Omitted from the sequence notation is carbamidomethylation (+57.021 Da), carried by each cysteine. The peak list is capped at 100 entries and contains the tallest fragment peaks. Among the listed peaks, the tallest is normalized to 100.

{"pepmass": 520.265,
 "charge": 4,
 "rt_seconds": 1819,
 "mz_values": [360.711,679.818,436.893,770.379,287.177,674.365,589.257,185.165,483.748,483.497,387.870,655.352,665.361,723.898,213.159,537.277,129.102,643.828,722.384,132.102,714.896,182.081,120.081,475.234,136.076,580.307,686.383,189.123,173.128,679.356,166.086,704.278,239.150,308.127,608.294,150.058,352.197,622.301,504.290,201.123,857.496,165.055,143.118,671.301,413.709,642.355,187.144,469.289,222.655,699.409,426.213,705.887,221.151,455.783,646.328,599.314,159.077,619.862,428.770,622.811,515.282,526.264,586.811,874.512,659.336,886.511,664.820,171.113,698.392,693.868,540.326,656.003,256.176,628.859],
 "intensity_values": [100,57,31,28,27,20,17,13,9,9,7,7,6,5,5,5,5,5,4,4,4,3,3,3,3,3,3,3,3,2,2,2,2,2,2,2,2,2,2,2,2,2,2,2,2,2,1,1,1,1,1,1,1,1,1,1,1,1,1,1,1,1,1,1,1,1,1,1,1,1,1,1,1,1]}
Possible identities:
1. VRNVADDTRSEDLRREF (99%)
PTMs: none; Molecular formula: C85H140N30O31; Calculated mass: 2077.0301 Da; Explained intensity: 55%; Cleavages seen: 9 of 16; Residues the ladder does not order: V1-R2, N3-V4, T8-R9, S10-E11, L13-E16
Ion assignments: 120.08 (b2-NH3++) | 143.12 (internal VA-CO) | 166.09 (y1+) | 171.11 (internal VA) | 239.15 (b2-NH3+) | 256.18 (b2+) | 352.20 (y5-NH3++) | 360.71 (y5++) | 436.89 (y10+++) | 469.29 (b4+) | 475.23 (y11+++) | 526.26 (y8++) | 540.33 (b5+) | 608.29 (y15+++) | 622.30 (b11++) | 646.33 (y10-NH3++) | 655.35 (b6+) | 671.30 (b12-NH3++) | 679.82 (b12++) | 770.38 (b7+)

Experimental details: Origin (species): Homo sapiens. Cleaved with chymotrypsin. For these measurements the instrument was Q Exactive and fragmentation was done by HCD.